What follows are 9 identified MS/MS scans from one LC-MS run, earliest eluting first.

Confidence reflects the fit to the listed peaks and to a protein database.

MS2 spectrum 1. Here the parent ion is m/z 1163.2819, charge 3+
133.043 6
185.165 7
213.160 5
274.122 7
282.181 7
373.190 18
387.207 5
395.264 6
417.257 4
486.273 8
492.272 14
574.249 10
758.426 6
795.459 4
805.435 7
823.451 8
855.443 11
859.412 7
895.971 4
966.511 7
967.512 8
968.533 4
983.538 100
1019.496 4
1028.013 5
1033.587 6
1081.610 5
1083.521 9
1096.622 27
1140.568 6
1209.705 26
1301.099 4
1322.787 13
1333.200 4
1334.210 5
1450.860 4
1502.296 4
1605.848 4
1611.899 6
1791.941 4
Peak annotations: 417.257 y3 | 758.426 y6 | 983.538 y8 | 492.272 y8++ | 1096.622 y9 | 1209.705 y10 | 1322.787 y11 | 1450.860 y12 | 1333.200 y23++ | 213.160 b2 | 373.190 b3 | 486.273 b4 | 823.451 b7 | 1033.587 b9 | 1605.848 b14 | 895.971 b16++ | 1019.496 b18++ | 1083.521 b19++ | 966.511 y8-NH3 | 805.435 b7-H2O | 185.165 a2 | 795.459 a7 | 274.122 internal-IC(cam) | 387.207 internal-IC(cam)I | 133.043 imm. C(cam) | 967.512 y8-NH3 isotope
Assignment: VIC(cam)ILSHPIKNTNDANSC(cam)QIIIPQNQVNRK, fairly confident, 90%
Chemical formula: C148H251N47O46S2
Calculated monoisotopic mass: 3486.8188 Da
Error: +1.5 ppm
Cleavages seen: 14 of 29
Protein's organism: Homo sapiens
Order taken from the database: V1-I2, L5-H7, P8-I9, K10-D14, A15-N16, S17-C18, P23-Q24, N25-V27, N28-K30

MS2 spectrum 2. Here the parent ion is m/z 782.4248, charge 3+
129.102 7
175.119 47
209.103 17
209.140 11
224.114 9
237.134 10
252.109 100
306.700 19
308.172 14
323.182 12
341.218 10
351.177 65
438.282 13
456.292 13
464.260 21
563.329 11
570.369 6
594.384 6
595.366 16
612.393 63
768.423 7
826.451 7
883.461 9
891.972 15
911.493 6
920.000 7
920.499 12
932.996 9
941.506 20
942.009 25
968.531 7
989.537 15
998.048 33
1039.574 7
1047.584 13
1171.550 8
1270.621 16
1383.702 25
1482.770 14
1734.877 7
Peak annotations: 175.119 y1 | 612.393 y5 | 306.700 y5++ | 826.451 y15++ | 891.972 y16++ | 941.506 y17++ | 998.048 y18++ | 1047.584 y19++ | 252.109 b2 | 351.177 b3 | 464.260 b4 | 563.329 b5 | 595.366 y5-NH3 | 883.461 y16-NH3++ | 932.996 y17-NH3++ | 989.537 y18-NH3++ | 224.114 a2 | 323.182 a3 | 209.140 internal-HV-CO | 237.134 internal-HV | 438.282 internal-PALR | 942.009 y17++ isotope
Assignment: (carb)-AHVIVMAATNRPNSIDPALRR, fairly confident, 90%
Chemical formula: C99H169N35O29S
Calculated monoisotopic mass: 2344.2546 Da
Error: -0.9 ppm
Cleavages seen: 7 of 20
Protein's organism: Homo sapiens
Order taken from the database: A1-H2, A7-D16, P17-R20

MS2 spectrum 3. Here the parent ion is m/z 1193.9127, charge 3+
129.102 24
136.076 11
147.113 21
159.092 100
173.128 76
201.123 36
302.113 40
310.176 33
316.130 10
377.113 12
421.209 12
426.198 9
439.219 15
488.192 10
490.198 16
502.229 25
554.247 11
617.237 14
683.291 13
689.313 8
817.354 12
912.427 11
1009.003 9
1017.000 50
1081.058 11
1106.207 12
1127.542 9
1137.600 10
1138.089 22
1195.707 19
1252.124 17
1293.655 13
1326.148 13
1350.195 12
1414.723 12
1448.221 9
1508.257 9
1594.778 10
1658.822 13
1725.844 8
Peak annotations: 147.113 y1 | 310.176 y2 | 439.219 y3 | 554.247 y4 | 683.291 y5 | 1017.000 y16++ | 1081.058 y17++ | 1137.600 y18++ | 1252.124 y20++ | 201.123 b2 | 502.229 b4 | 817.354 b6 | 129.102 y1-H2O | 421.209 y3-H2O | 912.427 b7-H2O | 1326.148 b21-H2O++ | 173.128 a2 | 302.113 internal-WD | 316.130 internal-WE | 377.113 internal-M(ox)ND | 488.192 internal-WDW | 490.198 internal-LM(ox)ND | 617.237 internal-WDWE | 136.076 imm. Y | 159.092 imm. W
Assignment: TVWDWELM(ox)NDIKPIWQRPSKEVEEDEYK, fairly confident, 90%
Chemical formula: C162H239N39O51S
Calculated monoisotopic mass: 3578.7028 Da
Error: +3.8 ppm
Cleavages seen: 12 of 27
Protein's organism: Homo sapiens
Order taken from the database: T1-V2, W3-D4, W5-E6, L7-M8, N9-D10, P13-E23

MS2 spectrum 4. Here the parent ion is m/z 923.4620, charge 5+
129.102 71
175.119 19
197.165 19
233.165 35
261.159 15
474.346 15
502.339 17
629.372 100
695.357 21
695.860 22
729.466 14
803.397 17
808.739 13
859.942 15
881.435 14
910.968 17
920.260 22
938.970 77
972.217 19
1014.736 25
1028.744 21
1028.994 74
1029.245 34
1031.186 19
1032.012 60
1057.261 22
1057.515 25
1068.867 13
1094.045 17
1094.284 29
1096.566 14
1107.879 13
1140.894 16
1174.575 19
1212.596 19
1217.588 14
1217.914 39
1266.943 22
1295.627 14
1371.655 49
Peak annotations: 175.119 y1 | 629.372 y5 | 695.357 y11++ | 803.397 y13++ | 859.942 y14++ | 938.970 y16++ | 1032.012 y17++ | 1068.867 y26+++ | 1140.894 y28+++ | 1174.575 y29+++ | 1217.588 y30+++ | 1295.627 y32+++ | 502.339 b4 | 729.466 b7 | 474.346 a4 | 695.860 y11++ isotope | 1217.914 y30+++ isotope
Assignment: KLFIGGLSFETTDDSLREHFEKWGTLTDC(cam)VVMRDPQTKR, fairly confident, 90%
Chemical formula: C203H318N56O63S2
Calculated monoisotopic mass: 4612.2843 Da
Error: -2.3 ppm
Cleavages seen: 13 of 38
Protein's organism: Homo sapiens
Order taken from the database: K1-I4, G5-L7, S8-F9, T12-D13, D14-K22, G24-T25, T27-D28, C29-D34, P35-K38

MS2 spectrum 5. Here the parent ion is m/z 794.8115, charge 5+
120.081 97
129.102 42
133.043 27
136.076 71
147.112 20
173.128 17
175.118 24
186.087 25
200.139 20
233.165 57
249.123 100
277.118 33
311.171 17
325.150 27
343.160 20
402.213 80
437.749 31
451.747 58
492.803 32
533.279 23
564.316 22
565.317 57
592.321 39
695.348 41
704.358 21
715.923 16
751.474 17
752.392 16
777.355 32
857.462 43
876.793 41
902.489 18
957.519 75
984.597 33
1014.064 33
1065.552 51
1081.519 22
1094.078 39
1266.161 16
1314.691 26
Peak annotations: 147.112 y1 | 984.597 y8 | 492.803 y8++ | 857.462 y14++ | 957.519 y16++ | 1014.064 y17++ | 1094.078 y18++ | 1266.161 y22++ | 1314.691 y23++ | 876.793 y23+++ | 277.118 b2 | 129.102 y1-H2O | 249.123 a2 | 311.171 internal-PNV | 343.160 internal-PSGT | 592.321 internal-PPLFH | 120.081 imm. F | 133.043 imm. C(cam) | 136.076 imm. Y
Assignment: FEPPLFHPNVYPSGTVC(cam)LSILEEDKDWRPAITIK at M+1, fairly confident, 90%
Chemical formula: C184H278N44O52S
Calculated monoisotopic mass: 3968.0182 Da
Cleavages seen: 9 of 33
Protein's organism: Homo sapiens
Order taken from the database: F1-E2, P3-Y11, S13-V16, S19-I20, L21-D26, W27-I33

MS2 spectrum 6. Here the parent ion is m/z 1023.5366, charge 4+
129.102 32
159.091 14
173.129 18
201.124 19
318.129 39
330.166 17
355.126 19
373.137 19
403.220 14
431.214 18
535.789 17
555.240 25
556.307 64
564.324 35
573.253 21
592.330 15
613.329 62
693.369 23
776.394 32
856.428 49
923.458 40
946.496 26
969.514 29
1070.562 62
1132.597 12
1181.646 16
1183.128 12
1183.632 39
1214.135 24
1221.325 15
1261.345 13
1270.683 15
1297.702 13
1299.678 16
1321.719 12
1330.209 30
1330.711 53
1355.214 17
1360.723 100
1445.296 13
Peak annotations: 564.324 y5 | 693.369 y6 | 856.428 y7 | 969.514 y8 | 1070.562 y9 | 535.789 y9++ | 1183.632 y10 | 592.330 y10++ | 1181.646 y21++ | 1330.209 y24++ | 1330.711 y35+++ | 318.129 b3 | 431.214 b4 | 1355.214 b24++ | 946.496 b25+++ | 1321.719 y24-NH3++ | 403.220 a4 | 173.129 internal-VT-CO | 201.124 internal-VT | 330.166 internal-TDL | 159.091 imm. W
Assignment: TTDLLTDWEKTKPVTGNLRPEEALQALTIYEGKFGR, fairly confident, 90%
Chemical formula: C183H292N48O58
Calculated monoisotopic mass: 4090.1375 Da
Error: -4.9 ppm
Cleavages seen: 13 of 35
Protein's organism: Homo sapiens
Order taken from the database: T2-D3, L5-K12, P13-T15, G16-L24, G32-R36

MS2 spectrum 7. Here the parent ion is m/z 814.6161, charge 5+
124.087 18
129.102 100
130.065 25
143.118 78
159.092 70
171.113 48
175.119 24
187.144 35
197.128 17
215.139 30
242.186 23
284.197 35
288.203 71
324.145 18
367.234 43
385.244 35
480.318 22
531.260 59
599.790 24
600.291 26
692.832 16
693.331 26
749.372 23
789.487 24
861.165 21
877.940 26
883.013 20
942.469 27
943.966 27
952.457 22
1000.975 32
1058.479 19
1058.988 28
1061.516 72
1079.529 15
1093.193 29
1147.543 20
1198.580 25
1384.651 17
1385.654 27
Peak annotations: 175.119 y1 | 288.203 y2 | 942.469 y7 | 1079.529 y8 | 171.113 b2 | 284.197 b3 | 385.244 b4 | 789.487 b7 | 1061.516 y8-H2O | 531.260 y8-H2O++ | 1198.580 y9-H2O | 599.790 y9-H2O++ | 1384.651 y10-H2O | 692.832 y10-H2O++ | 749.372 y11-H2O++ | 877.940 y13-H2O++ | 1000.975 y15-H2O++ | 1058.479 y16-H2O++ | 1058.988 y16-NH3++ | 367.234 b4-H2O | 480.318 b5-H2O | 143.118 a2 | 187.144 internal-LT-CO | 197.128 internal-LT-H2O | 215.139 internal-LT | 242.186 internal-LK | 324.145 internal-WH | 159.092 imm. W | 600.291 y9-H2O++ isotope | 693.331 y10-H2O++ isotope | 1385.654 y10-H2O isotope
Assignment: GILTLKYPIEHGIVTNWDDMEKIWHHTFYNELR, fairly confident, 90%
Chemical formula: C189H278N48O51S
Calculated monoisotopic mass: 4068.0356 Da
Error: +2.1 ppm
Cleavages seen: 8 of 32
Order taken from the database: G1-I2, L5-Y7, P8-H25, T27-E31

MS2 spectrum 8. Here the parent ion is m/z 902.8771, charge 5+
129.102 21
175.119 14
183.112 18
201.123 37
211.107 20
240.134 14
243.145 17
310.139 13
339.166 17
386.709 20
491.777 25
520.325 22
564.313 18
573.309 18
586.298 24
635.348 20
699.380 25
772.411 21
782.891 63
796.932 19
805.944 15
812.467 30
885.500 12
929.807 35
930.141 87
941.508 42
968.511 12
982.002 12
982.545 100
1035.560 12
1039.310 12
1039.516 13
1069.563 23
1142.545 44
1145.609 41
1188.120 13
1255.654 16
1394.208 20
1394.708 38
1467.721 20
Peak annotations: 175.119 y1 | 520.325 y4 | 635.348 y5 | 772.411 y6 | 386.709 y6++ | 885.500 y7 | 982.545 y8 | 491.777 y8++ | 1145.609 y9 | 573.309 y9++ | 1188.120 y20++ | 1394.208 y24++ | 929.807 y24+++ | 1255.654 b11 | 805.944 b14++ | 211.107 b2-H2O | 339.166 b3-H2O | 1039.516 b9-H2O | 796.932 b14-H2O++ | 201.123 a2 | 243.145 internal-NK | 930.141 y24+++ isotope | 1394.708 y24++ isotope
Assignment: EVQTNDLKEVVNKLIPDSIGKDIEKAC(cam)QSIYPLHDVFVR, fairly confident, 90%
Chemical formula: C200H325N53O63S
Calculated monoisotopic mass: 4509.3577 Da
Error: -1.9 ppm
Cleavages seen: 11 of 38
Protein's organism: Homo sapiens
Order taken from the database: E1-V11, N12-L14, P16-I19, G20-I30, V36-V38

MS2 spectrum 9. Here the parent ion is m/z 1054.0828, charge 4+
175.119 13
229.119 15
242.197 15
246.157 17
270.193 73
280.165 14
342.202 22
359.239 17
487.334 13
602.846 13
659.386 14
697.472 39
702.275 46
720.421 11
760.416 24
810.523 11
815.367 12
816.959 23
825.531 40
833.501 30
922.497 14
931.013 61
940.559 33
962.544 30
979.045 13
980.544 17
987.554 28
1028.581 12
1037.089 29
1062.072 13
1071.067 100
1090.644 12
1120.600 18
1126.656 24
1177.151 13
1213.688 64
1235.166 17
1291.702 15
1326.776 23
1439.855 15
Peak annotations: 175.119 y1 | 246.157 y2 | 359.239 y3 | 487.334 y4 | 697.472 y6 | 825.531 y7 | 940.559 y8 | 1126.656 y10 | 1213.688 y11 | 1326.776 y12 | 1439.855 y13 | 1071.067 y19++ | 1120.600 y20++ | 1177.151 y21++ | 270.193 b2 | 720.421 b6 | 833.501 b7 | 962.544 b8 | 1090.644 b9 | 602.846 b10++ | 659.386 b11++ | 760.416 b13++ | 816.959 b14++ | 931.013 b16++ | 987.554 b17++ | 1037.089 b18++ | 1062.072 y19-H2O++ | 979.045 b17-NH3++ | 1028.581 b18-NH3++ | 242.197 a2 | 229.119 internal-DL | 342.202 internal-DLI | 702.275 internal-PSLC(cam)ED
Assignment: RLPPQQIEKNLSDLIDLVPSLC(cam)EDLLSSVDQPLKIAR, confident, 99%
Chemical formula: C185H314N50O59S
Calculated monoisotopic mass: 4212.2828 Da
Error: +4.6 ppm
Cleavages seen: 23 of 36
Protein's organism: Homo sapiens
Order taken from the database: R1-L2, P3-Q6, S12-D13, I15-D16, P19-D24, S28-V29, P32-L33

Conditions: The sample originates from Homo sapiens. Recorded for this sample: clinical group: histologically normal; time: fetal; material: ovary; extract: basic reversed-phase peptide fractionation; method: basic reversed-phase fractionation, LTQ Orbitrap Elite; fraction: 02. Enzyme used for proteolysis: trypsin. Tandem mass spectra were obtained by HCD.